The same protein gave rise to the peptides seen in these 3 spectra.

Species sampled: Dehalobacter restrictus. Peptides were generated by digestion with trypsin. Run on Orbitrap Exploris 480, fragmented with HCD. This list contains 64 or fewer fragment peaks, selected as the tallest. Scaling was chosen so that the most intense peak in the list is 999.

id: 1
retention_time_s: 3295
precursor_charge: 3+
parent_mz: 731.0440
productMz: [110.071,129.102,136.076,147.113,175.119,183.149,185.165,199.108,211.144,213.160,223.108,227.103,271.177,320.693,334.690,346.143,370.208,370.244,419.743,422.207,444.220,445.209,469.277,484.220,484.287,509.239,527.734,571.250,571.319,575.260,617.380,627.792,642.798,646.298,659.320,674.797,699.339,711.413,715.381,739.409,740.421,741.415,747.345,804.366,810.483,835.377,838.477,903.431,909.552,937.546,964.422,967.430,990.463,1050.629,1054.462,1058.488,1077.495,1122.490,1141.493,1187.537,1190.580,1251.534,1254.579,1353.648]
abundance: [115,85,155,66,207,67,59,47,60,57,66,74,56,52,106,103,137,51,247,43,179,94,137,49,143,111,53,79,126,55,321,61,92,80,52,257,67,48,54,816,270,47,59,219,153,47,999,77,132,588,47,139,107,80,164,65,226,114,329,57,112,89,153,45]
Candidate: RLVDSPAVVLSSYGTHSM(ox)QK, 99%
Annotated peaks: 110.071: imm. H, 129.102: y1-H2O, 136.076: imm. Y, 147.113: y1, 185.165: internal LV-CO, 213.160: internal LV, 334.690: b6^2, 370.208: b7^2, 419.743: b8^2, 422.207: y3, 469.277: b9^2, 484.220: y8^2, 484.287: b4, 509.239: y4, 527.734: y9^2, 571.250: y10^2, 571.319: b5, 627.792: y11^2, 646.298: y5, 711.413: a7, 739.409: b7, 747.345: y6, 804.366: y7, 810.483: a8, 838.477: b8, 903.431: y8-CH4SO, 909.552: a9, 937.546: b9, 967.430: y8, 990.463: y9-CH4SO, 1050.629: b10, 1054.462: y9, 1077.495: y10-CH4SO, 1141.493: y10, 1190.580: y11-CH4SO, 1254.579: y11, 1353.648: y12
Likely interfering peptide: LPEGTEM(ox)IMPGDR, 2+, precursor 731.34. Ions: 175.119: y1, 211.144: b2, 444.220: y4, 575.260: y5, 835.377: y7, 964.422: y8, 1122.490: y10, 1251.534: y11

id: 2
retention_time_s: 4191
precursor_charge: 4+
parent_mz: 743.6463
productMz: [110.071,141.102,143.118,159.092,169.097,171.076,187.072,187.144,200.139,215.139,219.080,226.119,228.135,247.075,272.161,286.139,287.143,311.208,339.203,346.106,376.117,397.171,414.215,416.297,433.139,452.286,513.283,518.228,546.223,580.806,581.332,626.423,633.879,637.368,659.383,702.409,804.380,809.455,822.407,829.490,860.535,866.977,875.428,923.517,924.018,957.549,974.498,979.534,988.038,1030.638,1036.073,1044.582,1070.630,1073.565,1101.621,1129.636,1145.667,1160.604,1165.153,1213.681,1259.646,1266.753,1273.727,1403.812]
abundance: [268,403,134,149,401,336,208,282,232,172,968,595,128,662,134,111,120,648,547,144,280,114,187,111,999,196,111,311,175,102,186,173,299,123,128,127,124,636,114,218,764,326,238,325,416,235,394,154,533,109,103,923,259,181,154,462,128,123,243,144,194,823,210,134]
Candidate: DMEGIPAGILEINSQHPVIQGINELRK, 99%
Annotated peaks: 110.071: imm. H, 141.102: internal PA-CO, 169.097: internal PA, 187.072: internal EG, 200.139: y3-NH3^2, 219.080: a2, 226.119: internal PAG, 228.135: internal IN, 247.075: b2, 339.203: internal GIPA, 376.117: b3, 416.297: y3, 433.139: b4, 452.286: internal PAGIL, 518.228: a5, 546.223: b5, 581.332: internal PAGILE, 633.879: y11^2, 659.383: y5, 702.409: y12^2, 809.455: y22^3, 829.490: y7, 866.977: y15^2, 923.517: y16^2, 924.018: y16^2 M+1, 957.549: y8, 979.534: y17-NH3^2, 988.038: y17^2, 1036.073: y18-NH3^2, 1044.582: y18^2, 1070.630: y9, 1129.636: y20^2, 1165.153: y21^2, 1213.681: y22^2, 1266.753: y11, 1403.812: y12

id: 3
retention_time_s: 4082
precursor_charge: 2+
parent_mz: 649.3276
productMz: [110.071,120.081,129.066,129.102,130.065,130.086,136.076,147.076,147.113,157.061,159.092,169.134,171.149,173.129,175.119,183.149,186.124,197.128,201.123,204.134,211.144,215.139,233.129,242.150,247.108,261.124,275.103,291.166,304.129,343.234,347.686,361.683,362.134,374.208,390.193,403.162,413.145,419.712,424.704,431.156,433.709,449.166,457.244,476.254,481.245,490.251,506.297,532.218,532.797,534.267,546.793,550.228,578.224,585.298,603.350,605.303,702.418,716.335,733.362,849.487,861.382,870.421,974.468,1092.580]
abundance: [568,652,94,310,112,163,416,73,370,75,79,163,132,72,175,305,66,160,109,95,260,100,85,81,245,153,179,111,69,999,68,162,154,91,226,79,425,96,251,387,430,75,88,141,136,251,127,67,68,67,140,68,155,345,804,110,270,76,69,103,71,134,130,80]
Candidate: (pyro)-QYSSFVPYPVK, 99%
Annotated peaks: 120.081: imm. F, 129.102: y1-H2O, 130.086: y1-NH3, 136.076: imm. Y, 147.113: y1, 169.134: internal VP-CO, 197.128: internal VP, 233.129: internal PY-CO, 247.108: a2, 261.124: internal PY, 275.103: b2, 343.234: y3, 362.134: b3, 431.156: b4-H2O, 449.166: b4, 457.244: internal VPYP, 506.297: y4, 578.224: b5-H2O, 585.298: y10-NH3^2, 603.350: y5, 702.418: y6, 849.487: y7

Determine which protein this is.
Chaperone protein HtpG (htpG, A0A857DKR0).

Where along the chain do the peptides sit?
QYSSFVPYPVK (206-216), RLVDSPAVVLSSYGTHSMQK (527-546), DMEGIPAGILEINSQHPVIQGINELRK (554-580).

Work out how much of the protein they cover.
In residues: 58 of 625, or 9%.